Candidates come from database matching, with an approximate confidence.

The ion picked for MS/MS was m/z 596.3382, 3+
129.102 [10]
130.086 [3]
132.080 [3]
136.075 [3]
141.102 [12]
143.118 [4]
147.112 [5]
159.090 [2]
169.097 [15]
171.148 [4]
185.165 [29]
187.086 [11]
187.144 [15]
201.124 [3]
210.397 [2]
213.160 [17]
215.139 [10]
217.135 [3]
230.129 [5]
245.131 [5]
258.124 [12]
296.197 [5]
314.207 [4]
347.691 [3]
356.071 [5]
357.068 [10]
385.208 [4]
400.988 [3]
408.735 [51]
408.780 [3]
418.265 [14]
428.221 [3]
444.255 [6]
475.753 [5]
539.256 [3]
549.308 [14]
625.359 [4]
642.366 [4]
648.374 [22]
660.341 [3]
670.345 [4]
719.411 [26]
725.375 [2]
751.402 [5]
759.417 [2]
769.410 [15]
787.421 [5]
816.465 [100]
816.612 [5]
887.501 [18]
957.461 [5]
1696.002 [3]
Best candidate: IVTIESSGIAPAVMTGLK (firm)
Modified residues: none
Formula: C79H139N19O25S
Calculated mass: 1785.9910 Da
Bonds covered: 10 of 17
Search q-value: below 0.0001
Source protein: Xanthine phosphoribosyltransferase (xpt, P42085)
Protein positions: 54-71
Organism: Bacillus subtilis
Measured neutral mass: 1785.993 Da
Order not fixed by the main ion series: I1-V2, I4-G8, T15-L17
Fragment matches: 147.112 -> y1, 418.265 -> y4, 549.308 -> y5, 648.374 -> y6, 719.411 -> y7, 816.465 -> y8, 408.735 -> y8²⁺, 887.501 -> y9, 444.255 -> y9²⁺, 213.160 -> b2, 314.207 -> b3, 787.421 -> b8, 129.102 -> y1-H2O, 130.086 -> y1-NH3, 201.124 -> y4-NH3²⁺, 296.197 -> b3-H2O, 625.359 -> b6-H2O, 769.410 -> b8-H2O, 185.165 -> a2, 141.102 -> int AP-CO, 169.097 -> int AP, 187.144 -> int TI-CO, 215.139 -> int TI

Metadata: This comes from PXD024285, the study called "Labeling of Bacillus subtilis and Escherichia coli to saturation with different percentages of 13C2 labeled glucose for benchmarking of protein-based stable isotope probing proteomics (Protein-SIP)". Organisms in this study: Escherichia coli and Bacillus subtilis subsp. subtilis 6051-HGW. The sample: strain: ATCC 6051; material: cells; medium: Bacillus minimal medium with glucose; treatment: glucose-2-13C labeling; dose: 0% 13C2 glucose (natural abundance). The proteins had been digested by trypsin. Instrument used: Q Exactive Plus. Fragmentation used: HCD.